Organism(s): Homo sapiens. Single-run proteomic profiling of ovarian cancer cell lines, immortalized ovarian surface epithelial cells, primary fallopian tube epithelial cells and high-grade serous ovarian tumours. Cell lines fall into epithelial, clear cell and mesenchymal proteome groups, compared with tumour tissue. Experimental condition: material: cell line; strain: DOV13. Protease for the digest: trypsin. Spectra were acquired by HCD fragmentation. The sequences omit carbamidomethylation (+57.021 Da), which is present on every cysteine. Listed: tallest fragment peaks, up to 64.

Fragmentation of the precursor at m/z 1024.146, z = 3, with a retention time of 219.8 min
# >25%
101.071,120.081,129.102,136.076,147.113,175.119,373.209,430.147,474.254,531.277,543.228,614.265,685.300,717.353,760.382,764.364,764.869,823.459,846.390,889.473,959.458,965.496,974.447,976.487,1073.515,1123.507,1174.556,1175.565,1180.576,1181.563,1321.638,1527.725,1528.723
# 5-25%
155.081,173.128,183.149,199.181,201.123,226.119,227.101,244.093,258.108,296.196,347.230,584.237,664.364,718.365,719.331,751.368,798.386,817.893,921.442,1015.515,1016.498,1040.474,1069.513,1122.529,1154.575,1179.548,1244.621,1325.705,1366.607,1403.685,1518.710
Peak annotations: 147.11 = y1; 373.21 = y3; 474.25 = y4; 531.28 = y5; 974.45 = y8; 1073.52 = y9; 1174.56 = y10; 1321.64 = y11; 717.35 = b7; 846.39 = b8; 959.46 = b9; 1122.53 = b10; 1179.55 = b11; 129.10 = y1-H2O; 1518.71 = y13-H2O; 101.07 = Q immonium; 120.08 = F immonium; 136.08 = Y immonium; 1175.57 = y10 M+1
Suggested sequence: VPMNGFAELYGSNGPQSFTVEQWGTPEK
Confidence: fairly confident, 90%
Chemical formula: C138H200N34O44S
Calculated mass: 3069.4178 Da
Backbone bonds with an ion: 13 of 27
Source protein: E3 ubiquitin-protein ligase NEDD4 (NEDD4, P46934)
Residues: 1252-1279
Residues the ladder does not order: V1-A7, S12-S17, E21-W23, P26-E27